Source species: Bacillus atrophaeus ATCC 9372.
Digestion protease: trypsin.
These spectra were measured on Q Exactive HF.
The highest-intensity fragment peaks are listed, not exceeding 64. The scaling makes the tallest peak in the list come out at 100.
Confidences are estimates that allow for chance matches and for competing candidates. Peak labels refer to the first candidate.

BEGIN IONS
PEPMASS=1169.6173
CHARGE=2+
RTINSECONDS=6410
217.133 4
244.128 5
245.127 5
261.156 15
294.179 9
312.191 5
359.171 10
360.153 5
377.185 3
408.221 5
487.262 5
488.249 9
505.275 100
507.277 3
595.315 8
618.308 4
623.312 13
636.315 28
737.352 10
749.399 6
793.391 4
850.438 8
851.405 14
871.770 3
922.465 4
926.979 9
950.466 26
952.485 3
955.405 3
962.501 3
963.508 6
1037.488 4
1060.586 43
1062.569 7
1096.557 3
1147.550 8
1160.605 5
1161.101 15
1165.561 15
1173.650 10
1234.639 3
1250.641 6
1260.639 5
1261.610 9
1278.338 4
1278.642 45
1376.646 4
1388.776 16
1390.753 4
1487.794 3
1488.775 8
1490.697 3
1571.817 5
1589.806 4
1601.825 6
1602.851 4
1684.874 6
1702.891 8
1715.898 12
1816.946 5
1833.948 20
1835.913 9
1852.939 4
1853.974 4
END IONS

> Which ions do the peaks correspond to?
261.156 = y2 +NK; 408.221 = y3 +F; 505.275 = y4 +P; 636.315 = y5 +M; 749.399 = y6 +L; 850.438 = y7 +T; 1060.586 = y9 +PL; 1173.650 = y10 +L; 1388.776 = y12 +SQ; 1715.898 = y15 +NNV; 1852.939 = y16 +H; 926.979 = y16++; 962.501 = y17++ +A; 1062.569 = y19++ +AE; 623.312 = b6; 737.352 = b7 +N; 851.405 = b8 +N; 950.466 = b9 +V; 1037.488 = b10 +S; 1165.561 = b11 +Q; 1278.642 = b12 +L; 1488.775 = b14 +PL; 1589.806 = b15 +T; 1702.891 = b16 +L; 1833.948 = b17 +M; 1096.557 = b20++ +PFN; 244.128 = y2-NH3; 487.262 = y4-H2O; 488.249 = y4-NH3; 1835.913 = y16-NH3; 1147.550 = b11-H2O; 1260.639 = b12-H2O; 1261.610 = b12-NH3; 1571.817 = b15-H2O; 1684.874 = b16-H2O; 1816.946 = b17-NH3; 595.315 = a6; 922.465 = a9; 1250.641 = a12; 1160.605 = precursor-H2O++; 1161.101 = precursor-NH3++; 217.133 = PF-CO internal; 245.127 = PF internal; 294.179 = PLT-H2O internal; 312.191 = PLT internal; 359.171 = PFN internal

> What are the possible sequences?
ITAEAHNNVSQLPLTLMPFNK
Estimated confidence: 99%

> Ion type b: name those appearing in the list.
b6, b7, b8, b9, b10, b11, b12, b14, b15, b16, b17 and b20.

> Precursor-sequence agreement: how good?
Compared with the calculated m/z (1169.6148), the error amounts to +2.1 ppm.

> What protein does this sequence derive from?
Spore membrane component (BATR1942_09340, A0ABM5LYI6), residues 79 to 99.

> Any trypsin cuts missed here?
No site was missed.